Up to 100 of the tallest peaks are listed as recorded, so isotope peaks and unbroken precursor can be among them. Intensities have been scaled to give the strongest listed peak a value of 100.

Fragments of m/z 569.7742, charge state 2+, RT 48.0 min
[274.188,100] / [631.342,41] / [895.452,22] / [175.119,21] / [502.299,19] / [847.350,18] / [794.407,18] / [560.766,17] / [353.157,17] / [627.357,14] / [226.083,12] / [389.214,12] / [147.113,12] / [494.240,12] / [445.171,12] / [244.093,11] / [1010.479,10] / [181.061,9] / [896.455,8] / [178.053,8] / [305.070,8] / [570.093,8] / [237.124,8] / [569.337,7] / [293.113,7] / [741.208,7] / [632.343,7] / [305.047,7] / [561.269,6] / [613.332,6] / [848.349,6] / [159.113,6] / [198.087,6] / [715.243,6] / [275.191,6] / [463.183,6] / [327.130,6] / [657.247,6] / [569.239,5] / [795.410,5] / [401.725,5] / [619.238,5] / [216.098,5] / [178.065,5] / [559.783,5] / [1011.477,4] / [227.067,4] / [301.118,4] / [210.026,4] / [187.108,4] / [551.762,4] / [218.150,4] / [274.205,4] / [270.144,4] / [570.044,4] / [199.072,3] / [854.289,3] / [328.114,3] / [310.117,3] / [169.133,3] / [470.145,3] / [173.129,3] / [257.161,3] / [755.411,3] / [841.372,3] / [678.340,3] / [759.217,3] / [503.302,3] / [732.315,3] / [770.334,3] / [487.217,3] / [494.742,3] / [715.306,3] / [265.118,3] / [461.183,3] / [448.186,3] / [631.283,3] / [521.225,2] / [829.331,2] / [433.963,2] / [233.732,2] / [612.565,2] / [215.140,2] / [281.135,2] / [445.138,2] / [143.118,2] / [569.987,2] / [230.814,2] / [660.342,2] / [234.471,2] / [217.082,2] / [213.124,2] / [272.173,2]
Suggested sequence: QDTYELDVR
Probability correct: 99%
Could also be: none
Calculated monoisotopic mass: 1137.5302 Da
Mass error: +3.2 ppm
Share of listed intensity explained: 59%
Bond coverage: 8 of 8
From protein: Protocadherin-8 (Pcdh8, Q7TSK3)
Residues: 317-325
Species: Mus musculus
Neutral mass: 1137.534 Da
Assignments: 175.12 [y1] | 274.19 [y2] | 389.21 [y3] | 502.30 [y4] | 631.34 [y5] | 794.41 [y6] | 895.45 [y7] | 1010.48 [y8] | 244.09 [b2] | 257.16 [y2-NH3] | 613.33 [y5-H2O] | 226.08 [b2-H2O] | 227.07 [b2-NH3] | 327.13 [b3-H2O] | 328.11 [b3-NH3] | 619.24 [b5-H2O] | 732.32 [b6-H2O] | 847.35 [b7-H2O] | 216.10 [a2] | 560.77 [parent-H2O^2] | 199.07 [internal DT-H2O] | 217.08 [internal DT] | 237.12 [internal TY-CO] | 265.12 [internal TY] | 293.11 [internal YE] | 521.23 [internal YELD] | 275.19 [y2 isotope] | 503.30 [y4 isotope] | 561.27 [parent-H2O^2 isotope] | 632.34 [y5 isotope] | 795.41 [y6 isotope] | 848.35 [b7-H2O isotope] | 896.46 [y7 isotope] | 1011.48 [y8 isotope]

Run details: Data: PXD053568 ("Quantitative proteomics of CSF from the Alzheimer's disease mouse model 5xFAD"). The sample was obtained from Mus musculus. Sample details: material: cerebrospinal fluid. Digestion of the proteins employed trypsin. Instrument: Q Exactive HF, HCD.